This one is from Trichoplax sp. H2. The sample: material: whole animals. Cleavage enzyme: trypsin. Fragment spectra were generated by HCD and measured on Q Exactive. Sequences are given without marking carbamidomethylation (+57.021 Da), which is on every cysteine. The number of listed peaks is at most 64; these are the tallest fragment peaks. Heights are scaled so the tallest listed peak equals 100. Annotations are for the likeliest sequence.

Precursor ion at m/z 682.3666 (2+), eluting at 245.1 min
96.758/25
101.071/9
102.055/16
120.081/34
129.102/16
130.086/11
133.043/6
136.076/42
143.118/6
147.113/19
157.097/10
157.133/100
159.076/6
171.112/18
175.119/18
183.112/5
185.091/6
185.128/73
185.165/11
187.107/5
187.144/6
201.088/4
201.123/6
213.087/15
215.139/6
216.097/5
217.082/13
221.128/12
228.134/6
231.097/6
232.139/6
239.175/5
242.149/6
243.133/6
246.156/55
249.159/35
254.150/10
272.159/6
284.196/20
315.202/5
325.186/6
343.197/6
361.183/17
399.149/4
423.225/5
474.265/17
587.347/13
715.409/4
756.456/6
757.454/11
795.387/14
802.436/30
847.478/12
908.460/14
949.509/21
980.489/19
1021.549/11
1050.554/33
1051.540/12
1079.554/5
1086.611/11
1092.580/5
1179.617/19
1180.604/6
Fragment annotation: 101.071 is imm. Q, 102.055 is imm. E, 120.081 is imm. F, 157.133 is a2, 175.119 is y1, 185.128 is b2, 213.087 is int ET-H2O, 215.139 is int LE-CO, 216.097 is int SQ, 231.097 is int ET, 242.149 is int QL, 243.133 is int LE, 246.156 is y2, 361.183 is y3, 474.265 is y4, 587.347 is y5, 715.409 is y6, 802.436 is y7, 949.509 is y8, 1050.554 is y9
Peptide candidates:
1) ALETFSQLIDAR (prob. 0.99)
PTMs: none
Calculated monoisotopic mass: 1362.7143 Da
Precursor mass error: +3.2 ppm
Bonds covered: 10 of 11
Source protein: Beta-hexosaminidase (TRIADDRAFT_36582, B3S8Y0)
Precursor neutral mass: 1362.719 Da